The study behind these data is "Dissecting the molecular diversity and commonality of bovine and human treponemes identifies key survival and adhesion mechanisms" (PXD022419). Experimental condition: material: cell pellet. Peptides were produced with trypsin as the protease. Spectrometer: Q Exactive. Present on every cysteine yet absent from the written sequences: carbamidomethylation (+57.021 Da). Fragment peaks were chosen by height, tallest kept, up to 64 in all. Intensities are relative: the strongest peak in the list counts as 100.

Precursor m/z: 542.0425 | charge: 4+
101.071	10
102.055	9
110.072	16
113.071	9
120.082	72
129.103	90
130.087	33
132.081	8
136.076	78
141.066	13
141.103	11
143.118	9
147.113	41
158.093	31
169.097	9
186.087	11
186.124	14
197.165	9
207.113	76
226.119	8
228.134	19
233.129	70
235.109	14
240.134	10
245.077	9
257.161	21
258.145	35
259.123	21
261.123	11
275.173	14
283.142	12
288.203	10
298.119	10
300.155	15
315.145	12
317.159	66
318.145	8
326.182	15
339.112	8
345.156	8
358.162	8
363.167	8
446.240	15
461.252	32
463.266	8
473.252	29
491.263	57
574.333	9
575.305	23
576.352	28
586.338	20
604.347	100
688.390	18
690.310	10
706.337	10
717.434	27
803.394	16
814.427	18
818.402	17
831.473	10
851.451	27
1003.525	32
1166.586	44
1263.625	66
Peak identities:
| m/z | ion |
|---|---|
| 147.113 | y(1) |
| 275.173 | y(2) |
| 461.252 | y(3) |
| 574.333 | y(4) |
| 818.402 | y(6) |
| 1003.525 | y(8) |
| 1166.586 | y(9) |
| 186.124 | b(2) |
| 491.263 | b(5) |
| 604.347 | b(6) |
| 717.434 | b(7) |
| 831.473 | b(8) |
| 129.103 | y(1)-H2O |
| 130.087 | y(1)-NH3 |
| 257.161 | y(2)-H2O |
| 258.145 | y(2)-NH3 |
| 169.097 | b(2)-NH3 |
| 226.119 | b(3)-NH3 |
| 113.071 | b(3)-H2O++ |
| 326.182 | b(4)-H2O |
| 473.252 | b(5)-H2O |
| 586.338 | b(6)-H2O |
| 463.266 | a(5) |
| 576.352 | a(6) |
| 158.093 | int. NA-CO |
| 186.087 | int. NA |
| 228.134 | int. LN |
| 233.129 | int. PY-CO |
| 245.077 | int. DE |
| 261.123 | int. PY |
| 283.142 | int. NAP |
| 315.145 | int. WQ |
| 318.145 | int. PYG |
| 358.162 | int. DEI |
| 363.167 | int. GGTF |
| 446.240 | int. PYGK |
| 690.310 | int. PYGKDE |
| 101.071 | immonium Q |
| 102.055 | immonium E |
| 120.082 | immonium F |
| 136.076 | immonium Y |
Putative peptide: KGGTFLLNAPYGKDEIWQK
How sure: secure, 99%
Theoretical neutral mass: 2164.1317 Da
Mass error: +4.2 ppm
Backbone bonds with an ion: 12 of 18
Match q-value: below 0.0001